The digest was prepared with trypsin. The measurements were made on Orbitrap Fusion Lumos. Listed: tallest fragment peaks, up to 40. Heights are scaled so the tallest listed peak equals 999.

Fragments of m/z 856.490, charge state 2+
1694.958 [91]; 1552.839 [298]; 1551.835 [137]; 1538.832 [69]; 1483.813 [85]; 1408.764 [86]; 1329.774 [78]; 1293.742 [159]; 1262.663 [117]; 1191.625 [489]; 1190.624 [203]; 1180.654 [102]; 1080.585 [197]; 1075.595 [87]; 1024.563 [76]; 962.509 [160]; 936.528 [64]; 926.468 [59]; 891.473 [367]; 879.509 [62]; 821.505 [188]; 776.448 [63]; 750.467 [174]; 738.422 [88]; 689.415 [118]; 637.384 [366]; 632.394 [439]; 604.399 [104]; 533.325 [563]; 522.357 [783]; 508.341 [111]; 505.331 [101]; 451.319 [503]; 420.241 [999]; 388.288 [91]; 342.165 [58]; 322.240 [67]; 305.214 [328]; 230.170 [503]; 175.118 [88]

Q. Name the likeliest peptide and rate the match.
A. [TMTpro]-DLVGSDALDAK[TMTpro] (prob. 99%)

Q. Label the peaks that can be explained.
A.
451.319,y1 +K[TMTpro]
522.357,y2 +A
637.384,y3 +D
750.467,y4 +L
821.505,y5 +A
936.528,y6 +D
1080.585,y8 +GS
420.241,b1 +[TMTpro]-D
533.325,b2 +L
632.394,b3 +V
689.415,b4 +G
776.448,b5 +S
891.473,b6 +D
962.509,b7 +A
1075.595,b8 +L
1190.624,b9 +D
505.331,a2
604.399,a3
305.214,whole tag

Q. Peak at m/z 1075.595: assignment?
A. m/z 1075.595, ion b8, the first 8 residues (DLVGSDAL), charge 1+.

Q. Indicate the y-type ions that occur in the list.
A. y1, y2, y3, y4, y5, y6 and y8.